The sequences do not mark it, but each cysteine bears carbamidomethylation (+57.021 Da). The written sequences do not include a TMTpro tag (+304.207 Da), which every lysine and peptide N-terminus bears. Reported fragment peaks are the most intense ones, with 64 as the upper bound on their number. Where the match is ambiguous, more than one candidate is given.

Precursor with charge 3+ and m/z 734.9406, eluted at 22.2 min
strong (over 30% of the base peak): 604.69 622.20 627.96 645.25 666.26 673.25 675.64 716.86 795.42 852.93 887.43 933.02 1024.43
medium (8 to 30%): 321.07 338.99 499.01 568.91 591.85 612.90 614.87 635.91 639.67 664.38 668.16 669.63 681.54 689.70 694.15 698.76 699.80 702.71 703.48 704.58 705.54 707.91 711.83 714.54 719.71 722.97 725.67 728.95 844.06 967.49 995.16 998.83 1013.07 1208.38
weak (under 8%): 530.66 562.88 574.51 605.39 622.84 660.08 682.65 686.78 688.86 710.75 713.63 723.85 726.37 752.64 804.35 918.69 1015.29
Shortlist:
- SRGPACCDHEDDCCC (prob. 99%)
Elemental formula: C75[13C]7H128N26[15N]2O33S5; Theoretical neutral mass: 2201.7978 Da; Matched intensity: 39%; Backbone bonds with an ion: 8 of 14; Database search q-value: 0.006; From protein: Protein KPLCE (KPLCE, Q5T750); Location: 236-250; Precursor neutral mass: 2201.800 Da; Order not fixed by the main ion series: S1-G3, P4-C6, C7-D8, E10-D11
Annotated peaks: 321.07 y2-H2O, 338.99 y2, 499.01 y3, 530.66 b11^3+, 604.69 b8^2+ or y14^3+, 605.39 b3, 622.20 b13^3+, 635.91 y9^2+, 664.38 b9-H2O^2+, 673.25 b9^2+, 675.64 b14^3+, 795.42 b11^2+, 852.93 b12^2+, 933.02 b13^2+, 995.16 y7, 1013.07 b14^2+, 1208.38 b8

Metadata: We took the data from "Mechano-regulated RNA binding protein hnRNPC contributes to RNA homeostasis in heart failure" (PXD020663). Species sampled: Homo sapiens. The study asks how extracellular matrix remodelling in heart failure changes the RNA-binding protein hnRNPC, its localisation to the sarcomeric Z-disk, and alternative splicing. The proteomics part uses hnRNPC immunoprecipitation and TMT-labelled quantitative proteomics. Protein cleavage by trypsin. The instrument in this experiment was Orbitrap Fusion Lumos; ions were fragmented by CID. The fragment scans are low resolution (about ±0.5 m/z).